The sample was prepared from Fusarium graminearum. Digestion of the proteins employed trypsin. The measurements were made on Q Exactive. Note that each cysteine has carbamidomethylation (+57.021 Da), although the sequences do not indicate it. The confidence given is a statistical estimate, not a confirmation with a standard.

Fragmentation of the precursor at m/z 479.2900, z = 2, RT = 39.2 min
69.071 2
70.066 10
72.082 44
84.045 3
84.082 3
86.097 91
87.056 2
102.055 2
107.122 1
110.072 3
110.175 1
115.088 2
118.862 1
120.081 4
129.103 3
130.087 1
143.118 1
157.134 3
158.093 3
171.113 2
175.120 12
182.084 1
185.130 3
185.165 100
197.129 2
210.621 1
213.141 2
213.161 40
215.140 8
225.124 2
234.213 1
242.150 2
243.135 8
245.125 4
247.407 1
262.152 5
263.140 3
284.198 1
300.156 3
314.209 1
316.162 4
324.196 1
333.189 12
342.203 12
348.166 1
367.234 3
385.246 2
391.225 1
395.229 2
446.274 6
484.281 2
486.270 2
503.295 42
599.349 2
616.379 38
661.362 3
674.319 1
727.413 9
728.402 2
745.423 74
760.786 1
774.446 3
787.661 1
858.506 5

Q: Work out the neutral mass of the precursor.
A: Computed: 956.565 Da. Method: (m/z − 1.00728) × 2.

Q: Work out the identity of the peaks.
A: 175.120 y1; 262.152 y2; 333.189 y3; 446.274 y4; 503.295 y5; 616.379 y6; 745.423 y7; 858.506 y8; 213.161 b2; 342.203 b3; 158.093 y1-NH3; 245.125 y2-NH3; 316.162 y3-NH3; 486.270 y5-NH3; 599.349 y6-NH3; 727.413 y7-H2O; 728.402 y7-NH3; 324.196 b3-H2O; 185.165 a2; 314.209 a3; 143.118 int LG-CO; 157.134 int LA-CO; 171.113 int LG; 185.130 int LA; 215.140 int IE-CO; 225.124 int IE-H2O; 242.150 int GLA; 243.135 int IE; 284.198 int LGL; 300.156 int ELG; 72.082 imm V; 84.045 imm E-H2O; 86.097 imm L/I; 102.055 imm E

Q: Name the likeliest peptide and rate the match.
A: VIELGLASR
Conf.: very strong, 99%
Competing matches: nothing close

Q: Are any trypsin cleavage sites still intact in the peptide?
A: None present.

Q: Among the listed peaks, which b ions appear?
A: b2 and b3.

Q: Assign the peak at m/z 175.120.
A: The peak at m/z 175.120 is the ion y1, which here means the last residue (R), charge 1+.